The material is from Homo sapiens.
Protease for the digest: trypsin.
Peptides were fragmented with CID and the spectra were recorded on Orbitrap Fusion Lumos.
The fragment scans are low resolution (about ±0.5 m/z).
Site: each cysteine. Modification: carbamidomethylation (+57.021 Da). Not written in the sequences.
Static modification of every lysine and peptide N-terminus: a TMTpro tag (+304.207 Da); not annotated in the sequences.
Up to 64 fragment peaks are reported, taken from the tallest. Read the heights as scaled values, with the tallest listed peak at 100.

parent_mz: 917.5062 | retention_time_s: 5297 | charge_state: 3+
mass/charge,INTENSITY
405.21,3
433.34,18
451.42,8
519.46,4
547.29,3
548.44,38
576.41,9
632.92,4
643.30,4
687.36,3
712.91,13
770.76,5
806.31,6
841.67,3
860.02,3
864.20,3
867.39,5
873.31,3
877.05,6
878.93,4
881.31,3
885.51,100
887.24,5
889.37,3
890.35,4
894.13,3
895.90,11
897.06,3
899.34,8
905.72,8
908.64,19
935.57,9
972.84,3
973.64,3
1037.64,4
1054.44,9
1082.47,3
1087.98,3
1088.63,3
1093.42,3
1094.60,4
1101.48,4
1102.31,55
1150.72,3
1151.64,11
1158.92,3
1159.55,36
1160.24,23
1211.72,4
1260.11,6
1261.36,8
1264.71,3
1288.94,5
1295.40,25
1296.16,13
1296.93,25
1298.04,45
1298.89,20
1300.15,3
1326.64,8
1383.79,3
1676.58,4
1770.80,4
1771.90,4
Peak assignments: 451.42: y(1), 548.44: y(2), 1037.64: y(4), 519.46: y(4)(2+), 1094.60: y(5), 1151.64: y(6), 576.41: y(6)(2+), 1264.71: y(7), 632.92: y(7)(2+), 712.91: y(8)(2+), 770.76: y(9)(2+), 908.64: y(11)(2+), 1159.55: y(15)(2+), 433.34: b(1), 935.57: b(5), 1082.47: b(6), 1211.72: b(7), 1326.64: b(8), 1770.80: b(13), 885.51: b(13)(2+), 1102.31: b(14)(2+), 877.05: b(13)-H2O(2+), 1054.44: y(13)(2+) or a(6), 1771.90: b(13) M+1
Assignment: QPLYEFEDCLGGGKPK
Match probability: 99%
Lower-ranked matches: nothing close
Modified residues: only the fixed ones; Elemental formula: C106[13C]21H199N23[15N]6O35S; Calculated monoisotopic mass: 2749.4931 Da; Cleavages seen: 12 of 15; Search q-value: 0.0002; Source protein: Ubiquitin-like modifier-activating enzyme ATG7 (ATG7, O95352); Measured neutral mass: 2749.497 Da